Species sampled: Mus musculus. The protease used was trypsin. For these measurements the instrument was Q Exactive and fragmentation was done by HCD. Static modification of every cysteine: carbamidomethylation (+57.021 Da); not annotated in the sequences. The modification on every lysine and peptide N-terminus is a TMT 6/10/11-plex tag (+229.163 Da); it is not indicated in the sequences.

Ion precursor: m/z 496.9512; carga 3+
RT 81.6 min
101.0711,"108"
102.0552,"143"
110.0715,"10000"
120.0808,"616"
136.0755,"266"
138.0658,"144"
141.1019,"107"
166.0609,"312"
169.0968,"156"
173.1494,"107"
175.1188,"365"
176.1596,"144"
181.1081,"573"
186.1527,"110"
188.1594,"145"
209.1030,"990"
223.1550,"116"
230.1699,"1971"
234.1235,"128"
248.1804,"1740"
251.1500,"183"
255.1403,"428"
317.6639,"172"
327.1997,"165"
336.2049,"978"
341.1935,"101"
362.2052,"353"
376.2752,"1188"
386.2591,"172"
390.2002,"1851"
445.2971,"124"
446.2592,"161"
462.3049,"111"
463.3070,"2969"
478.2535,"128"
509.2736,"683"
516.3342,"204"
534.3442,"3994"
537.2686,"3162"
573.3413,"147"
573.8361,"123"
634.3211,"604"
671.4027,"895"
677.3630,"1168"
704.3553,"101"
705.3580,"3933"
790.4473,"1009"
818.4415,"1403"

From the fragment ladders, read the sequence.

Charge 3+ and m/z 496.9512 put the neutral mass of the precursor at 1487.832 Da.

y ladder, starting at 19.018 for water plus a proton, read from the C-terminus:
y1 376.2752: +357.2574 = K(+229.16)
y2 463.3070: +87.0318 = S
y3 534.3442: +71.0372 = A
y4 671.4027: +137.0585 = H
What remains between the final y ion and the whole peptide (MH+)? 817.44 = a gap, left open

Take a proton (1.007) as the start and read the b series from the N-terminus:
b1 390.2002: +389.1929 = C(+57.02) with the terminal +229.16
b2 537.2686: +147.0684 = F
b3 634.3211: +97.0525 = P
b4 705.3580: +71.0369 = A
b5 818.4415: +113.0835 = L/I

Calculated mass 1487.832 Da; matched peptide CFPAIHASK. The mass differences alone cannot distinguish L from I.

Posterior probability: 99%
Fragment annotation: y1 at 376.2752, y2 at 463.3070, y3 at 534.3442, y4 at 671.4027, y4++ at 336.2049, b1 at 390.2002, b2 at 537.2686, b3 at 634.3211, b4 at 705.3580, b5 at 818.4415, b6++ at 478.2535, y2-H2O at 445.2971, y2-H2O++ at 223.1550, y3-H2O at 516.3342, y4-H2O++ at 327.1997, a1 at 362.2052, a2 at 509.2736, a4 at 677.3630, a5 at 790.4473, internal PA-CO at 141.1019, internal PA at 169.0968, internal HA-CO at 181.1081, internal HA at 209.1030, internal IH at 251.1500, imm H at 110.0715, imm F at 120.0808, tag ion at 230.1699